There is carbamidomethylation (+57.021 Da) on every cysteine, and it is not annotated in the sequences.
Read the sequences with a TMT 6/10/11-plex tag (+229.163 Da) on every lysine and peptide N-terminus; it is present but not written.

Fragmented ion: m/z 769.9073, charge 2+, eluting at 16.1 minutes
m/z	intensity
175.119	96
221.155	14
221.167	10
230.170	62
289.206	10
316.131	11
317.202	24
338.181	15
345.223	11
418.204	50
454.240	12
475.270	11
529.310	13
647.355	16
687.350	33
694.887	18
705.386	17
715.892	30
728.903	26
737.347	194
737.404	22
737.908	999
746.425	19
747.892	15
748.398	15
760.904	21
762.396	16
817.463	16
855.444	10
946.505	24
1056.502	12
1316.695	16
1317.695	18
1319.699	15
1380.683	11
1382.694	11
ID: SGTTAVAEM[Oxidation]TAVR (confidence 90%)
Mass error: +1.8 ppm; Bond coverage: 8 of 12; From protein: Sigma-54-dependent Fis family transcriptional regulator (E8L03_20155, A0ABX6NMZ3); Species: Oceanidesulfovibrio marinus
Marked peaks:
y1 175.12
tag ion 230.17
a1 289.21
b1 317.20
y3 345.22
b3 475.27
y5-CH4SO 529.31
b5 647.36
precursor-CH4SO++ 737.91
b6 746.43
precursor-H2O++ 760.90
b7 817.46
b8 946.51

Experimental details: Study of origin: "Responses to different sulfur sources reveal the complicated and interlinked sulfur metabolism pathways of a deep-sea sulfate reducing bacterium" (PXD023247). The biological source of the sample is Oceanidesulfovibrio marinus. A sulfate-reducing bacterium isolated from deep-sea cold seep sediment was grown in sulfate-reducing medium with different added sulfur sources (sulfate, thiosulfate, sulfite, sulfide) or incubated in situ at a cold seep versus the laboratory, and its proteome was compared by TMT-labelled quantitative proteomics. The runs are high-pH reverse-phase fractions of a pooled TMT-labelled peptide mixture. Proteins were subjected to digestion with trypsin. Spectra were acquired by HCD fragmentation; the instrument was Q Exactive Plus.